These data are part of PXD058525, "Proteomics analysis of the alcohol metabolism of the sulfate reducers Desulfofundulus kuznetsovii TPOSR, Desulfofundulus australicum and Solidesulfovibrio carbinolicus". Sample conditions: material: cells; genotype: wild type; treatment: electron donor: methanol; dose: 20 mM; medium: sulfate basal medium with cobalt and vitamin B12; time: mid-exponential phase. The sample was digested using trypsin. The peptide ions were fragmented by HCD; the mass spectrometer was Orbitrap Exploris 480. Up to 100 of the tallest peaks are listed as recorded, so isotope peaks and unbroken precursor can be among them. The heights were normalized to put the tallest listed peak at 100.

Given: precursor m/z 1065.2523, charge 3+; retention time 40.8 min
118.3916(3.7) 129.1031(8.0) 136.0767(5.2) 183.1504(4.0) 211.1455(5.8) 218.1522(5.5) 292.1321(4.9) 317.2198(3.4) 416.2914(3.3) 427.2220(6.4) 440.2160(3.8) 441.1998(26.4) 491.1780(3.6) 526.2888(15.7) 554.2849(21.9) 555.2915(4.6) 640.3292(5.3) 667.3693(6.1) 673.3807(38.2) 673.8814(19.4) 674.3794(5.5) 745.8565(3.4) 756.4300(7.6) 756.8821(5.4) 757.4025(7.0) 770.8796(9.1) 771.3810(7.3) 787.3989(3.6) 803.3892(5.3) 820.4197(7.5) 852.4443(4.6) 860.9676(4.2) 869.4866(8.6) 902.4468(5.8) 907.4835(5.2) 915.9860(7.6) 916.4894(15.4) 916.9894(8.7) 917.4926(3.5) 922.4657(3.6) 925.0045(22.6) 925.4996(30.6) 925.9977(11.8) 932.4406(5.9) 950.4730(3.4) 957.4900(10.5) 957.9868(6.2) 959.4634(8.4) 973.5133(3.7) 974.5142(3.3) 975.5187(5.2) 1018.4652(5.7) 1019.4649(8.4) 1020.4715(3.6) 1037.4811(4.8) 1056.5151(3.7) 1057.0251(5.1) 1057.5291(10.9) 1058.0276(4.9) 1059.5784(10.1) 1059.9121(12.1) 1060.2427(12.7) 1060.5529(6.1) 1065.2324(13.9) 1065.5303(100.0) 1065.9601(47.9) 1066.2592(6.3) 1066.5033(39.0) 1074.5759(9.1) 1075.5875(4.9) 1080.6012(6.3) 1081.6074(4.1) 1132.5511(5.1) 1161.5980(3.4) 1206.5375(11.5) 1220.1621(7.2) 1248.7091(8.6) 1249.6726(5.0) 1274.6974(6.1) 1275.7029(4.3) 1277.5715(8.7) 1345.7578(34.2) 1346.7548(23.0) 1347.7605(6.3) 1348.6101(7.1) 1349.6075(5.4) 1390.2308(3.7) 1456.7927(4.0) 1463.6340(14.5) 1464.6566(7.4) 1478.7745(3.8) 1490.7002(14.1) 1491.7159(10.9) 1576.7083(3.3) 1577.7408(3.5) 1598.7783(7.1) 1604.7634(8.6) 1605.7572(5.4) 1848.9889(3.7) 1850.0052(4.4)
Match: QYLRDWLVSIGFNKQPPAPNLPQDVVAK (confidence 99%)
Modifications: none; Molecular formula: C148H229N39O40; Monoisotopic mass: 3192.7084 Da; Precursor mass error: +8.3 ppm; Intensity explained: 41%; Cleavages seen: 14 of 27; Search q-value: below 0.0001; From protein: Phosphoribosylaminoimidazole-succinocarboxamide synthase (purC, A0A4P6HLR6); Stretches of unproven order: Q1-Y2, L3-L7, G11-F12, N13-K14, P17-A18, P19-L21, P22-D24, A27-K28
Matched peaks: 218.1522 y2, 317.2198 y3, 416.2914 y4, 756.4300 y7, 1080.6012 y10, 1248.7091 y12, 1345.7578 y13, 673.3807 y13++, 292.1321 b2, 975.5187 b7, 1074.5759 b8, 1161.5980 b9, 1274.6974 b10, 1478.7745 b12, 860.9676 b14++, 1848.9889 b15, 925.0045 b15++, 973.5133 b16++, 129.1031 y1-H2O, 1456.7927 y14-NH3, 957.4900 b7-H2O, 1057.5291 b8-NH3, 852.4443 b14-NH3++, 915.9860 b15-H2O++, 916.4894 b15-NH3++, 1059.5784 parent-NH3+++, 440.2160 internal PQDV, 136.0767 immonium Y, 673.8814 y13++ 13C, 674.3794 y13++ 13C2, 916.9894 b15-NH3++ 13C, 917.4926 b15-NH3++ 13C2, 925.4996 b15++ 13C, 925.9977 b15++ 13C2, 1059.9121 parent-NH3+++ 13C, 1060.2427 parent-NH3+++ 13C2, 1075.5875 b8 13C, 1081.6074 y10 13C, 1275.7029 b10 13C, 1346.7548 y13 13C, 1347.7605 y13 13C2, 1850.0052 b15 13C